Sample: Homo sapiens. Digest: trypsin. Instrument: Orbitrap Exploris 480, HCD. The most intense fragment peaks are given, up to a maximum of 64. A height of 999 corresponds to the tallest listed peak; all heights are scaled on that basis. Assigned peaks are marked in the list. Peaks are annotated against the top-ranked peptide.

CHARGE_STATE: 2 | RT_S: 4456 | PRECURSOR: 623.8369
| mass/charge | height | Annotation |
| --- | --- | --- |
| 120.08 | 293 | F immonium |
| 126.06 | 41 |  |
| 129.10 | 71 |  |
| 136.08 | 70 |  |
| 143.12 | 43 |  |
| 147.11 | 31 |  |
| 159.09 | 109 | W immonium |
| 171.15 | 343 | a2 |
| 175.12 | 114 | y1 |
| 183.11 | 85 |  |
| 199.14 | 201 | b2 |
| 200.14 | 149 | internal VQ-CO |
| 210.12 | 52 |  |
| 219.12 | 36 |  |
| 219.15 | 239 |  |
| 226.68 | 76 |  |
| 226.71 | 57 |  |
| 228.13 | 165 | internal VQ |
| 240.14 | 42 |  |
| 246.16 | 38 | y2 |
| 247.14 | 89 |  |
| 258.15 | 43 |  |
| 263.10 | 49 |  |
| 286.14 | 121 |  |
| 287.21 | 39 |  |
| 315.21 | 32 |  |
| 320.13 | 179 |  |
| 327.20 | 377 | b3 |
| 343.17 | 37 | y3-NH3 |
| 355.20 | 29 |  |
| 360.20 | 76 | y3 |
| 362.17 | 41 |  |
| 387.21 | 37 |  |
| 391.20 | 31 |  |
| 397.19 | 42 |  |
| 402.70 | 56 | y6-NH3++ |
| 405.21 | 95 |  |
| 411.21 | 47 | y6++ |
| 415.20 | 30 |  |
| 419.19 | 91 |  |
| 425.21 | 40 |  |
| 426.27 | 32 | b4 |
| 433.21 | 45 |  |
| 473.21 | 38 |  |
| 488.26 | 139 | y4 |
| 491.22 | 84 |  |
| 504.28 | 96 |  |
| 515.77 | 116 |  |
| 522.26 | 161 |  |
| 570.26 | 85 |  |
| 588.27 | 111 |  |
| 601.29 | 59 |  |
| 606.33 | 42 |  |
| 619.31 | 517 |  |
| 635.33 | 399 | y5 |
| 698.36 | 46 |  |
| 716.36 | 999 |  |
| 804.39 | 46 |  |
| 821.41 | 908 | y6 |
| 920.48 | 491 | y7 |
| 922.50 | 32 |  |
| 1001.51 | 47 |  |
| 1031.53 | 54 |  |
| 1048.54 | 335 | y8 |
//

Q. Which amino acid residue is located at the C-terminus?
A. Arginine (R)

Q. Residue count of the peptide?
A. 10 amino acid residues.

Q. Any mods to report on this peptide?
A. No.

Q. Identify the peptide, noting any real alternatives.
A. VVQVWFQNAR 99%